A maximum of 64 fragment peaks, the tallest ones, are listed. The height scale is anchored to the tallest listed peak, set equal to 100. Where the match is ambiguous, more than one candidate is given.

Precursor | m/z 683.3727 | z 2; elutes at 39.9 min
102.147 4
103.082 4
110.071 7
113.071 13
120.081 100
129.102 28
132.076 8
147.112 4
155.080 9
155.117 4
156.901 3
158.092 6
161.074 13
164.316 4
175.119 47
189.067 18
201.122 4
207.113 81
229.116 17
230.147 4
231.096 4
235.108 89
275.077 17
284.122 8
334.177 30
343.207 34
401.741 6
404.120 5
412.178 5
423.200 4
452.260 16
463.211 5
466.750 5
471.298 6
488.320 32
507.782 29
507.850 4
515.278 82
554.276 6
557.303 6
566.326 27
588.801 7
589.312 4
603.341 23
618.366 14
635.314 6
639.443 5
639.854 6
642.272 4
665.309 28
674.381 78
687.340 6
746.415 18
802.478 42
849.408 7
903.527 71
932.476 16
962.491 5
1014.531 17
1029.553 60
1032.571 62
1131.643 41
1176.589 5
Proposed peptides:
1. SFVETKADSIIR 99%
Formula: C60H100N16O20 | Monoisotopic mass: 1364.7300 Da | Explained intensity: 61% | Backbone bonds with an ion: 9 of 11 | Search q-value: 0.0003 | Neutral mass: 1364.731 Da | Stretches of unproven order: S9-I11
Explained peaks:
175.119: y(1)
488.320: y(4)
603.341: y(5)
674.381: y(6)
802.478: y(7)
401.741: y(7)²⁺
903.527: y(8)
452.260: y(8)²⁺
1032.571: y(9)
1131.643: y(10)
566.326: y(10)²⁺
639.854: y(11)²⁺
235.108: b(2)
334.177: b(3)
463.211: b(4)
158.092: y(1)-NH3
471.298: y(4)-NH3
507.782: y(9)-H2O²⁺
207.113: a(2)
201.122: int. SI
231.096: int. ET
120.081: immonium F

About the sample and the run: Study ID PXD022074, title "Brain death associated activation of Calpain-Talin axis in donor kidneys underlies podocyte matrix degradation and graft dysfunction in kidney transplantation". Source organism: Homo sapiens. Conditions of this sample: run type: fraction series; material: kidney cortex biopsy, pooled; fraction: gel slice 06. Protease used: trypsin. Run on Q Exactive HF.